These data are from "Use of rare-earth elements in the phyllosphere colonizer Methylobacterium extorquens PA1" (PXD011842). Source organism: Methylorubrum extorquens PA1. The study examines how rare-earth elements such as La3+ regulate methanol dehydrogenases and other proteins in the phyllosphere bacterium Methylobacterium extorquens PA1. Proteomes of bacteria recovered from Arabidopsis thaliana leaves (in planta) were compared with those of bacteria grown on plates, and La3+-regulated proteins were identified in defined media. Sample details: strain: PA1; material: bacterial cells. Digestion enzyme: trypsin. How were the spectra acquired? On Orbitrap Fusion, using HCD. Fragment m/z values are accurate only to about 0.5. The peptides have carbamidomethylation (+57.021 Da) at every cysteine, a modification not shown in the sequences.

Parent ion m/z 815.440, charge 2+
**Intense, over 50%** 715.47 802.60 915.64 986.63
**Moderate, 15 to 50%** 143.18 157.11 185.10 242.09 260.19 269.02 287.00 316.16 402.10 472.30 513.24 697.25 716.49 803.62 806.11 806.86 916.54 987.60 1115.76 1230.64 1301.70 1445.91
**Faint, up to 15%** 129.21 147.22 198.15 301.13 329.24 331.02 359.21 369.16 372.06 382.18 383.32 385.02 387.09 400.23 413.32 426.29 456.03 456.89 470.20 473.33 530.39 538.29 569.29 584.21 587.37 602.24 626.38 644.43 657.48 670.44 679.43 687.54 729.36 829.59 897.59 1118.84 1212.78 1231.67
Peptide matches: {"IAGSADEALSGADLVLK": 0.99}
PTMs: none
Monoisotopic mass: 1628.8621 Da
Matched intensity: 67%
Backbone bonds with an ion: 14 of 16
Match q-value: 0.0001
Protein: NAD(P) transhydrogenase subunit alpha part 1 (KEC54_15500, A0AAX3WBF7)
Protein positions: 57-73
Protein's organism: Methylorubrum extorquens
Marked peaks: 147.22 y1+; 260.19 y2+; 359.21 y3+; 472.30 y4+; 587.37 y5+; 715.47 y7+; 802.60 y8+; 402.10 y8++; 915.64 y9+; 986.63 y10+; 1115.76 y11+; 1230.64 y12+; 1301.70 y13+; 1445.91 y15+; 185.10 b2+; 242.09 b3+; 329.24 b4+; 400.23 b5+; 644.43 b7+; 129.21 y1-H2O+; 1212.78 y12-H2O+; 382.18 b5-H2O+; 626.38 b7-H2O+; 157.11 a2+; 301.13 a4+; 897.59 y9-H2O+ or b10-H2O+; 716.49 y7+ M+1; 803.62 y8+ M+1; 916.54 y9+ M+1; 987.60 y10+ M+1; 1231.67 y12+ M+1